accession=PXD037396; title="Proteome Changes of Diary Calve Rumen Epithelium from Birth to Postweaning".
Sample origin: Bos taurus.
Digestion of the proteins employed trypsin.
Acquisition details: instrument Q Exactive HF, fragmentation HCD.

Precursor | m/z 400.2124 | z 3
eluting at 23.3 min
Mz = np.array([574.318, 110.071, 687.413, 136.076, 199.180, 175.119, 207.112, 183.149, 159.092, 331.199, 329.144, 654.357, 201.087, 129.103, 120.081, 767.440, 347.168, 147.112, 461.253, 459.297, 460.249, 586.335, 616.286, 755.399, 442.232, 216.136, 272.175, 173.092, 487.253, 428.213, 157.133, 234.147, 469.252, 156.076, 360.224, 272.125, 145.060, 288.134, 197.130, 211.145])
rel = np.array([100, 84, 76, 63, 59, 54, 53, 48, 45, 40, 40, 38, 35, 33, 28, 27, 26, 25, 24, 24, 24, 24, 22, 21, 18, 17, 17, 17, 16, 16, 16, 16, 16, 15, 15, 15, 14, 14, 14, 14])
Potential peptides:
  SGTWLSVHPSK (confidence 99%)
Mods: none
Formula: C54H83N15O16
Mass error: +1.0 ppm
Protein: Sushi domain containing 2 (SUSD2, F1MSE7)
Species: Bos taurus
Measured neutral mass: 1197.615 Da
Order not fixed by the main ion series: S1-G2, T3-W4, S6-H8
Peak assignments:
* 110.071 = imm(H)
* 129.103 = y1-H2O
* 145.060 = b2
* 147.112 = y1
* 159.092 = imm(W)
* 216.136 = y2-H2O
* 234.147 = y2
* 331.199 = y3
* 654.357 = y6
* 767.440 = y7